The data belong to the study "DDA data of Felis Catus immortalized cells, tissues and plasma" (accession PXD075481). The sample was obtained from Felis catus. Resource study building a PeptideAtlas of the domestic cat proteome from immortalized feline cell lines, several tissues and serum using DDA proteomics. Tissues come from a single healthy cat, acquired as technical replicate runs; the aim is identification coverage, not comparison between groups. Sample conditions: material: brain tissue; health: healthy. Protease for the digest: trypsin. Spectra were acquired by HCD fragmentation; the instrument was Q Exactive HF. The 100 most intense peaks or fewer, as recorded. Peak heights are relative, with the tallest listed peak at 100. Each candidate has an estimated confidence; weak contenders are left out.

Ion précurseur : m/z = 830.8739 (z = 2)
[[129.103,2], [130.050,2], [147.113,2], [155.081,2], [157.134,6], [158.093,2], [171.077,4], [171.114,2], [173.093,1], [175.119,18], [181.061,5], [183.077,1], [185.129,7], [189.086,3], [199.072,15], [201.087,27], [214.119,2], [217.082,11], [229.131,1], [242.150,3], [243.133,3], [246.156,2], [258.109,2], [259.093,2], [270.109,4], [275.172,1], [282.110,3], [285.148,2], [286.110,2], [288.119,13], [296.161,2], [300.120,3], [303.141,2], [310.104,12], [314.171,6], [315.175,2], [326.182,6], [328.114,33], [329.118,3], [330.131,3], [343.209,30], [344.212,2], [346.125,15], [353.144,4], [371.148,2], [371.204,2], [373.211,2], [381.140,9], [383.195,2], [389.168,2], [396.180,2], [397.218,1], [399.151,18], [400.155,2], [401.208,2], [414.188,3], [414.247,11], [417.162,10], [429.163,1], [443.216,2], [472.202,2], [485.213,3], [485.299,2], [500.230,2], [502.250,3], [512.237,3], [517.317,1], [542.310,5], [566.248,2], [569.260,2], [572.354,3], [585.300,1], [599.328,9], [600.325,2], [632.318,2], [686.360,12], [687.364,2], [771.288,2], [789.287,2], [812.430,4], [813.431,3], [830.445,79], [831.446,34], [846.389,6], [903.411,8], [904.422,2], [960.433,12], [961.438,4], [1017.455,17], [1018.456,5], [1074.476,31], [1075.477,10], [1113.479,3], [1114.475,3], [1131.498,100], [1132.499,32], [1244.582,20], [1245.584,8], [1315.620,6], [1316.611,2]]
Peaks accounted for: y1 +R (175.119), y2 +A (246.156), y3 +P (343.209), y4 +A (414.247), y6 +GA (542.310), y7 +G (599.328), y8 +S (686.360), y9 +C[Carbamidomethyl] (846.389), y10 +G (903.411), y11 +G (960.433), y12 +G (1017.455), y13 +G (1074.476), y14 +G (1131.498), y14²⁺ (566.248), y15 +L (1244.582), y16 +A (1315.620), b2 +ES (217.082), b3 +E (346.125), b4 +A (417.162), y1-NH3 (158.093), y2-NH3 (229.131), y3-NH3 (326.182), y4-NH3 (397.218), y11-NH3²⁺ (472.202), y12-H2O²⁺ (500.230), y14-H2O (1113.479), y14-NH3 (1114.475), b2-H2O (199.072), b3-H2O (328.114), b4-H2O (399.151), b5-H2O (512.237), b6-H2O (569.260), a2 (189.086), a4 (389.168), AL-CO internal (157.134), LG internal (171.114), EA-CO internal (173.093), EA-H2O internal (183.077), AL internal (185.129), EA internal (201.087), ALG internal (242.150), SEA-H2O internal (270.109), SEA internal (288.119), EAL-H2O internal (296.161), EAL internal (314.171), EAL internal isotope (315.175), b3-H2O isotope (329.118), y3 isotope (344.212), b4-H2O isotope (400.155), y8 isotope (687.364), y11 isotope (961.438), y12 isotope (1018.456), y13 isotope (1075.477), y14 isotope (1132.499), y15 isotope (1245.584)
Match: ESEALGGGGGC[Carbamidomethyl]SGGAAPAR, probability 99%
Modifications: carbamidomethylation on C11
Backbone bonds with an ion: 16 of 18
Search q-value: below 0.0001
Neutral mass: 1659.733 Da